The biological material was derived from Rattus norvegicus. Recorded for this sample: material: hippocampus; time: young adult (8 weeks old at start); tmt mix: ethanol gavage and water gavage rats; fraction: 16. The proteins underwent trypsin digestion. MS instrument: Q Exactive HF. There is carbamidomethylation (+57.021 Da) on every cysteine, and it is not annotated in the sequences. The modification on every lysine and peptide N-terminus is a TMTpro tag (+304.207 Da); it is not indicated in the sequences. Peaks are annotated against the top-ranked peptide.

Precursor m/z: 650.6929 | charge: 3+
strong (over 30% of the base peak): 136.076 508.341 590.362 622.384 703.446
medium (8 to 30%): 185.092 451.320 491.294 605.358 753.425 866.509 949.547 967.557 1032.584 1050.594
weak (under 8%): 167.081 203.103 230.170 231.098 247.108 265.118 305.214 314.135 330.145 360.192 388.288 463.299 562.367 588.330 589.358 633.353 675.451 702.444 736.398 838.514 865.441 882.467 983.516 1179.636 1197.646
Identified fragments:
m/z 451.320: y1+ +K
m/z 508.341: y2+ +G
m/z 622.384: y3+ +N
m/z 753.425: y4+ +M
m/z 882.467: y5+ +E
m/z 983.516: y6+ +T
m/z 491.294: b1+ +W
m/z 590.362: b2+ +V
m/z 703.446: b3+ +I
m/z 866.509: b4+ +Y
m/z 967.557: b5+ +T
m/z 1197.646: b7+ +TE
m/z 605.358: y3-NH3+
m/z 736.398: y4-NH3+
m/z 865.441: y5-NH3+
m/z 949.547: b5-H2O+
m/z 1050.594: b6-H2O+
m/z 1179.636: b7-H2O+
m/z 463.299: a1+
m/z 562.367: a2+
m/z 675.451: a3+
m/z 838.514: a4+
m/z 185.092: internal-TT-H2O
m/z 203.103: internal-TT
m/z 231.098: internal-TE
m/z 247.108: internal-YT-H2O
m/z 265.118: internal-YT
m/z 136.076: imm(Y)
m/z 305.214: tag ion
Best hit: WVIYTTEMNGK, very high
Calculated monoisotopic mass: 1949.0578 Da
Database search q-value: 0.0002
Precursor neutral mass: 1949.057 Da
Residues the ladder does not order: none